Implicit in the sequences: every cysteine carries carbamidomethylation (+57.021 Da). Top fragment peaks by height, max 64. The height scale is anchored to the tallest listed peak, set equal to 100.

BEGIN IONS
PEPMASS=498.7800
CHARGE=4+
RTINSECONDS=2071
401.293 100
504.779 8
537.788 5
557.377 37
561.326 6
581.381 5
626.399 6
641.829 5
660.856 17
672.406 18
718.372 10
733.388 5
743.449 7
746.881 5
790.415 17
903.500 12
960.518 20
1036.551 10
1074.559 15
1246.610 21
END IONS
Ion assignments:
  401.293 y3
  557.377 y5
  672.406 y6
  733.388 b6
  790.415 b7
  1036.551 b9
  660.856 b12^2+
  718.372 b13^2+
  746.881 b14^2+
Assignment: FVDDKKGFVLGNDGVLLR (90%)
Mods: none | Monoisotopic mass: 1991.0840 Da | Matched intensity: 67% | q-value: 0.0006

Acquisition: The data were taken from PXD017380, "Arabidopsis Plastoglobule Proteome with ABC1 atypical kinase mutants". The specimen is from Arabidopsis thaliana. Conditions of this sample: strain: Col-0; time: 2.5 weeks growth; medium: soil, 16 hour photoperiod. The enzyme used for digestion was trypsin. The data come from Q Exactive.